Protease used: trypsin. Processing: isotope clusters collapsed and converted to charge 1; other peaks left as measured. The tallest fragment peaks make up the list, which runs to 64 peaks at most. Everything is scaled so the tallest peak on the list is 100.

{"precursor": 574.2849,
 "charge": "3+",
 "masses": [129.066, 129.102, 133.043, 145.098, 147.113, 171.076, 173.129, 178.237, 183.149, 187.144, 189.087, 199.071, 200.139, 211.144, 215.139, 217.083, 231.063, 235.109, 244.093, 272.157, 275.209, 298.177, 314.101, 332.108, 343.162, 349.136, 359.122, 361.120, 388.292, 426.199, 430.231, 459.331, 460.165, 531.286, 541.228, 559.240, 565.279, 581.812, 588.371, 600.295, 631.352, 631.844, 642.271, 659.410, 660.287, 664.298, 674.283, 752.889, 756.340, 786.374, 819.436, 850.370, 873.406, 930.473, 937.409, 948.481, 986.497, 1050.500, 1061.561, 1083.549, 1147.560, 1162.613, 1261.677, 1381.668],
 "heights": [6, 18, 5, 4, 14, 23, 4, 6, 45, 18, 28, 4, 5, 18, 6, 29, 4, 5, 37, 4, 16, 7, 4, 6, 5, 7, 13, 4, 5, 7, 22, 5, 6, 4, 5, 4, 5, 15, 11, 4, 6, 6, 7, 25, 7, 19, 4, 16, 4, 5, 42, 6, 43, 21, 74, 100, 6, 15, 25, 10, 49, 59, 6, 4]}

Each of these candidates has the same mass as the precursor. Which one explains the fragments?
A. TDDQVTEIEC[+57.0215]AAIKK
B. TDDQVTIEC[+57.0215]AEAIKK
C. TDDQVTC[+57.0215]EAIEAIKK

Answer: B

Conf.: firm, 99%
Ion assignments: 147.113 [y1 +K]; 275.209 [y2 +K]; 388.292 [y3 +I]; 459.331 [y4 +A]; 588.371 [y5 +E]; 659.410 [y6 +A]; 819.436 [y7 +C[+57.0215]]; 948.481 [y8 +E]; 1061.561 [y9 +I]; 531.286 [y9++]; 1162.613 [y10 +T]; 581.812 [y10++]; 1261.677 [y11 +V]; 631.352 [y11++]; 752.889 [y13++ +DQ]; 217.083 [b2 +TD]; 332.108 [b3 +D]; 460.165 [b4 +Q]; 559.240 [b5 +V]; 660.287 [b6 +T]; 129.102 [y1-H2O]; 930.473 [y8-H2O]; 199.071 [b2-H2O]; 314.101 [b3-H2O]; 541.228 [b5-H2O]; 642.271 [b6-H2O]; 756.340 [b7-NH3]; 189.087 [a2]; 187.144 [internal-TI-CO]; 215.139 [internal-TI]; 231.063 [internal-DD]; 244.093 [internal-DQ]; 343.162 [internal-DQV]; 359.122 [internal-DDQ]; 361.120 [internal-EC[+57.0215]A]; 133.043 [Imm-C(cam)]